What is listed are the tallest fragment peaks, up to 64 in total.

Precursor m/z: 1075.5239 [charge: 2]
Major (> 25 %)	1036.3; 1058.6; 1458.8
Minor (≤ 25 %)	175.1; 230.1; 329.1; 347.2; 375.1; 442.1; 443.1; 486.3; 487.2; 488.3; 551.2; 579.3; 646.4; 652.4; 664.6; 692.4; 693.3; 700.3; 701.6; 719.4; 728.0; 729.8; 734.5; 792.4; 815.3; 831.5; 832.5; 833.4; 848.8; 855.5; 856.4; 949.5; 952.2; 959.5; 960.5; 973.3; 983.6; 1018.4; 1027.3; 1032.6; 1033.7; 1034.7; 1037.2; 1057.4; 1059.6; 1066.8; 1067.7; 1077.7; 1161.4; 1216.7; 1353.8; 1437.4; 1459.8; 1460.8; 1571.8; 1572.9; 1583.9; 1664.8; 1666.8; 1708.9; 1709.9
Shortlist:
1) DNVLHLPAETGSSNNDPTIR | 90%
Formula: C89H144N28O34; Calculated monoisotopic mass: 2149.0400 Da; Precursor error: -3.1 ppm; Explained intensity: 33%; Backbone bonds with an ion: 7 of 19; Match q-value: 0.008
Identified fragments:
175.1 → y1
230.1 → b2
329.1 → b3
442.1 → b4
486.3 → y4
487.2 → y4 isotope
579.3 → b5
664.6 → a6
692.4 → b6
693.3 → b6 isotope
832.5 → a8
1216.7 → b12-H2O
1458.8 → y14
1459.8 → y14 isotope
1571.8 → y15
1572.9 → y15 isotope
1664.8 → b16
1708.9 → y16

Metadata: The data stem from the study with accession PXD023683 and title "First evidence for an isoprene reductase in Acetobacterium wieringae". Sample conditions: organism: enrichment culture (Acetobacterium wieringae and Comamonas sp.); material: cells; medium: H2/bicarbonate minimal medium; treatment: no isoprene; time: 10 days. Digestion protease: trypsin. The measurements used Orbitrap Fusion Lumos as the mass spectrometer and HCD for fragmentation. MS2 resolution: low (0.5 m/z tolerance).